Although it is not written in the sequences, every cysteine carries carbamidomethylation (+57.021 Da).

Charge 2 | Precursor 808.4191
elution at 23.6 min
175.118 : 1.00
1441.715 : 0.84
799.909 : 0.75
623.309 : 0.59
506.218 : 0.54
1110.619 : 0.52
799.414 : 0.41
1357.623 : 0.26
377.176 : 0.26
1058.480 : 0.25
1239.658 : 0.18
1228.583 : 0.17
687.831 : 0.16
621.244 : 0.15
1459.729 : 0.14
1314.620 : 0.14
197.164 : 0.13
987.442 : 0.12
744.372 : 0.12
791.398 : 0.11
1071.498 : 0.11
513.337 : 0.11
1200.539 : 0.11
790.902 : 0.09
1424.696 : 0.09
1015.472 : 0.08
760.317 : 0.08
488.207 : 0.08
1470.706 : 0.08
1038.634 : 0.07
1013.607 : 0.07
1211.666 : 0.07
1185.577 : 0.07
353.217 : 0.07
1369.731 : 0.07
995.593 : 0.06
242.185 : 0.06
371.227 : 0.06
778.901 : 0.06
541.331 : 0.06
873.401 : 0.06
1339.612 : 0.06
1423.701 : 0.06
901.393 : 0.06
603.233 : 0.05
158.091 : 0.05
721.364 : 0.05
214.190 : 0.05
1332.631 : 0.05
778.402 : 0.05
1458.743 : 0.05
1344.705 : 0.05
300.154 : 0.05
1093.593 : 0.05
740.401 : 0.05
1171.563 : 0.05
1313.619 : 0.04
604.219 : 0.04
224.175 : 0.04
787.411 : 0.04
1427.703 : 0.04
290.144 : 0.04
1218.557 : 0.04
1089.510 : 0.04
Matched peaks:
y1-NH3+: 158.091
y1+: 175.118
a2+: 214.190
b2-H2O+: 224.175
b2+: 242.185
y2+: 290.144
int. IEG: 300.154
b3-H2O+: 353.217
b3+: 371.227
y3+: 377.176
y4-H2O+: 488.207
y4+: 506.218
a5+: 513.337
b5+: 541.331
y5-H2O+: 603.233
y5-NH3+: 604.219
y5+: 621.244
y11++: 623.309
y12++: 687.831
b13++: 721.364
y13++: 744.372
y6-NH3+: 760.317
parent-H2O++: 799.414
parent-NH3++: 799.909
y7-NH3+: 873.401
y8-NH3+: 987.442
b9+: 995.593
y9-NH3+: 1058.480
b10-NH3+: 1093.593
b10+: 1110.619
y10-NH3+: 1171.563
a11+: 1211.666
y11-NH3+: 1228.583
b11+: 1239.658
y12-NH3+: 1357.623
b13-H2O+: 1423.701
b13-NH3+: 1424.696
b13+: 1441.715
y13-NH3+: 1470.706
Likeliest peptide: KIEGIANIRDESDR
Probability: 0.99
Modifications: none | Calculated monoisotopic mass: 1614.8325 Da | Precursor error: -5.5 ppm | Explained intensity: 81% | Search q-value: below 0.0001 | Protein: DNA gyrase subunit A (gyrA, A5FGR8) | Location: 282-295 | Order not shown by the fragments: G4-I5, A6-R9

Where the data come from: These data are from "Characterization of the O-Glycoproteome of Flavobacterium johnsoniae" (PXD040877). The sample comes from Flavobacterium johnsoniae UW101. Sample conditions: strain: UW101; material: soluble fraction; extract: SDS-PAGE gel bands, trypsin digest. The proteins underwent trypsin digestion. The instrument was Orbitrap Fusion Lumos.